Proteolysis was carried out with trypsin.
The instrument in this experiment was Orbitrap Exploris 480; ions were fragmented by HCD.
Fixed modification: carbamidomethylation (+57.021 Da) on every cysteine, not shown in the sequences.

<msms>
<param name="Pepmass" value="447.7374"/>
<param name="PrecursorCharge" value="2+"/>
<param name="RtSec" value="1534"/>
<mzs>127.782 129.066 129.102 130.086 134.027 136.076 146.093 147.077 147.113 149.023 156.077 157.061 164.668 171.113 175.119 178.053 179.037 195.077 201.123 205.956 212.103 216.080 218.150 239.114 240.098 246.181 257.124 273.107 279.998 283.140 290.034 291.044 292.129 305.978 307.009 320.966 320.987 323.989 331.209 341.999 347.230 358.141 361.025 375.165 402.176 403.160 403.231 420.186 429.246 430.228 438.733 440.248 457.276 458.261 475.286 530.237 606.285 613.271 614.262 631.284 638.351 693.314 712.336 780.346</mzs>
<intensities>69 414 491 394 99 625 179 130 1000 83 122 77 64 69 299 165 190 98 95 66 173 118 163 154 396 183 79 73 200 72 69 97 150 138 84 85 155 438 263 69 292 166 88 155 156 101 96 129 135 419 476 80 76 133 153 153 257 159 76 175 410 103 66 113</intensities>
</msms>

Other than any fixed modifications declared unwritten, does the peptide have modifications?
No, none to report.

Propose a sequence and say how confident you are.
1) QQYQTVK (99%)

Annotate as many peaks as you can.
129.102: y1-H2O
130.086: y1-NH3
136.076: imm. Y
147.113: y1
201.123: int TV
239.114: b2-H2O
240.098: b2-NH3
246.181: y2
257.124: b2
292.129: int QY
347.230: y3
402.176: b3-H2O
403.160: b3-NH3
420.186: b3
438.733: p-H2O++
457.276: y4-H2O
458.261: y4-NH3
475.286: y4
530.237: b4-H2O
631.284: b5-H2O
638.351: y5

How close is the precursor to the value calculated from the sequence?
Taking 447.7376 as the calculated m/z, the error equals -0.5 ppm.

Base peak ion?
That peak, m/z 147.113, is y1: the last residue (K), charge 1+.